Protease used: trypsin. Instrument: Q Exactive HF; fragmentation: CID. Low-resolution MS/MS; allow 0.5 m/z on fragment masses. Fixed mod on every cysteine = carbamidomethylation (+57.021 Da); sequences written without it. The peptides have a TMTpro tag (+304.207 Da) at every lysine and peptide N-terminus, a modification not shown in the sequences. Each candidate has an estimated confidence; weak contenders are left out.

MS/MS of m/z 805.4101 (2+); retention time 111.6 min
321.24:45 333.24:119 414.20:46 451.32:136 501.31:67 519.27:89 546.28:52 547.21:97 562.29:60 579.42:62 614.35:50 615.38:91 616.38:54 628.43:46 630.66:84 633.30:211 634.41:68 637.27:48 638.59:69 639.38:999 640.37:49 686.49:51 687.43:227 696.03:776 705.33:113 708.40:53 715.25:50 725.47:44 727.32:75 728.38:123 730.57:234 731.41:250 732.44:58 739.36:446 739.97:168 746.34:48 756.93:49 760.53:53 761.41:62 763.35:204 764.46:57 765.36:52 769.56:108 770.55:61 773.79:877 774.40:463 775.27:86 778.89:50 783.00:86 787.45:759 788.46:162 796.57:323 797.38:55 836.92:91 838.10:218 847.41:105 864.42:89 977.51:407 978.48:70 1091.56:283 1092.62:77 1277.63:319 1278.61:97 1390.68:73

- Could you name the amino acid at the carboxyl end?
  Asparagine, symbol N.

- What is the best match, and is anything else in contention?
  NQSETLNWLSN
Confidence: confident

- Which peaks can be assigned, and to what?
  333.24 y3; 501.31 y4-H2O; 519.27 y4 or a2; 547.21 b2; 615.38 y5-H2O; 633.30 y5; 728.38 y6-H2O; 763.35 b4; 764.46 b4 isotope; 796.57 prec-H2O(2+); 847.41 y7; 864.42 b5; 977.51 b6; 978.48 b6 isotope; 1091.56 b7; 1092.62 b7 isotope; 1277.63 b8; 1278.61 b8 isotope; 1390.68 b9